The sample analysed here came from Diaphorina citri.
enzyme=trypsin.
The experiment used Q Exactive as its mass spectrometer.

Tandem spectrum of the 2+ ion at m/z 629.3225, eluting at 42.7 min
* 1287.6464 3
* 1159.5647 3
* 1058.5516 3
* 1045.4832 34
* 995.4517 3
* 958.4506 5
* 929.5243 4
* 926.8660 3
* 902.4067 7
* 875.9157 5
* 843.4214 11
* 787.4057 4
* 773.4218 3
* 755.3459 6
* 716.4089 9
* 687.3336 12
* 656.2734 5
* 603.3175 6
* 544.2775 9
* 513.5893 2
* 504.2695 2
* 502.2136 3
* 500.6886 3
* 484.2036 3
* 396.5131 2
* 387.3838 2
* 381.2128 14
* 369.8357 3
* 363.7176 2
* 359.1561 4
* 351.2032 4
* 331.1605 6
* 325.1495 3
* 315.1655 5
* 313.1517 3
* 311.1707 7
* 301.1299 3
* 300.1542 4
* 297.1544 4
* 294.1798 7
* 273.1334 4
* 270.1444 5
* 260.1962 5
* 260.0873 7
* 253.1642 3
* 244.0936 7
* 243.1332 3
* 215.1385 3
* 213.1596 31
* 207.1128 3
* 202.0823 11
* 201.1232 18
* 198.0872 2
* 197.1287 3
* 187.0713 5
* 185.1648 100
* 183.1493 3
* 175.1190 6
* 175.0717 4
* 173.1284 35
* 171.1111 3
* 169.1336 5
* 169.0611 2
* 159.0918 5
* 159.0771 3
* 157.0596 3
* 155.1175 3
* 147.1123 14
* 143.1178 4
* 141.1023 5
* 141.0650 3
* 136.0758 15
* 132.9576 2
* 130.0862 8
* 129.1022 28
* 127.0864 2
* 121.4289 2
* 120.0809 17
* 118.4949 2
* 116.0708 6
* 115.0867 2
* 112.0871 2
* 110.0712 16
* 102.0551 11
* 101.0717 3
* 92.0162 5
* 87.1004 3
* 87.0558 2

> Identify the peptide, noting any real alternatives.
VLSDGVE[+14.0157]YSFK (prob. 90%)

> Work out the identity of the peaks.
147.11 y1 +K | 294.18 y2 +F | 381.21 y3 +S | 544.28 y4 +Y | 687.33 y5 +E[+14.0157] | 843.42 y7 +GV | 958.45 y8 +D | 1045.48 y9 +S | 213.16 b2 +VL | 129.10 y1-18 | 130.09 y1-17 | 185.16 a2 | 173.13 LS-28 internal | 201.12 LS internal | 215.14 VE[+14.0157]-28 internal | 243.13 VE[+14.0157] internal | 260.09 SDG internal | 300.15 GVE[+14.0157] internal | 359.16 SDGV internal | 120.08 imm. F | 136.08 imm. Y

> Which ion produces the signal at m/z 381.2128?
The signal at m/z 381.2128 is annotated y3: the last 3 residues (SFK), charge 1+.

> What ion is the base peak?
mz=185.1648; ion=a2; description=the first 2 residues (VL), charge 1+, minus CO